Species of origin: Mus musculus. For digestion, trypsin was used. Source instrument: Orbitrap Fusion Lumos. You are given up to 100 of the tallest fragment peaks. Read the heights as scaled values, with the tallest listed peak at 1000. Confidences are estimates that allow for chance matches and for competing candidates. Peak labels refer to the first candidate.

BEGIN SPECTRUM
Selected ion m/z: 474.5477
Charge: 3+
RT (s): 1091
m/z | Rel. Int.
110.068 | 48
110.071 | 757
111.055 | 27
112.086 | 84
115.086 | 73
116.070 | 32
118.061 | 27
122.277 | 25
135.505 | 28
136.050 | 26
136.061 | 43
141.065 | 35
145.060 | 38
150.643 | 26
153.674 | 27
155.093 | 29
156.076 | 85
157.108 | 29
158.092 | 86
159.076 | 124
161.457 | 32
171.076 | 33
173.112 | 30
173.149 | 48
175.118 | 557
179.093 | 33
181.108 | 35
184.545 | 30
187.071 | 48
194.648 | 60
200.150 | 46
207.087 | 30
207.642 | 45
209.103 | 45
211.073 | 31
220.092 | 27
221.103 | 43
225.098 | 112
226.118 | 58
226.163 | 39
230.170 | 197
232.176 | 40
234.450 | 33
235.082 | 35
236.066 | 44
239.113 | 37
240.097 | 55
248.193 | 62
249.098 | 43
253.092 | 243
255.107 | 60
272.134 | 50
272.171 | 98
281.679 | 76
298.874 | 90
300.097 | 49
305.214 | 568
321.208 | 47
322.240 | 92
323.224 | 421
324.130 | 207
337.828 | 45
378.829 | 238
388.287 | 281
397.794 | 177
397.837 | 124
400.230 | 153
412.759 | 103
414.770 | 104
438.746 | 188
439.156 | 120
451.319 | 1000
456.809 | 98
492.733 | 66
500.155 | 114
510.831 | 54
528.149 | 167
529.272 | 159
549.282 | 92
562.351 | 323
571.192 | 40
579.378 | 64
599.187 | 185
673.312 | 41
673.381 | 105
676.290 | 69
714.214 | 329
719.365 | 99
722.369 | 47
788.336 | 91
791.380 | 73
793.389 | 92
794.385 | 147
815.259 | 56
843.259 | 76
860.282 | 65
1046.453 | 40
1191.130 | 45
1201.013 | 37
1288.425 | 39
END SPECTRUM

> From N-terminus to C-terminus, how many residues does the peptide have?
Residue count: 9.

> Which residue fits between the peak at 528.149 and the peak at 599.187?
The step is 71.038; alanine (A) has residue mass 71.037 and matches it.

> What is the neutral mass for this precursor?
Neutral mass = 3 × (m/z − 1.00728) = 1420.621 Da.

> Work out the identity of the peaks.
  451.32 y1
  226.16 y1^2+
  579.38 y2
  528.15 b4
  599.19 b5
  300.10 b5^2+
  714.21 b6
  843.26 b7
  562.35 y2-17
  281.68 y2-17^2+
  500.16 a4
  571.19 a5
  815.26 a7
  324.13 int. DHA
  439.16 int. DHAD
  110.07 immonium H
  305.21 whole tag

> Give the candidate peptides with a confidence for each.
DC[Carbamidomethyl]DHADEQK[TMTpro]
Certainty: strong, 95%

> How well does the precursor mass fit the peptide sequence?
Taking 474.5477 as the calculated m/z, the error equals -0.1 ppm.

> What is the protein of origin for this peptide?
CCHC-type zinc finger nucleic acid binding protein (Cnbp, P53996), residues 111 to 119.

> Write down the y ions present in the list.
y1 and y2.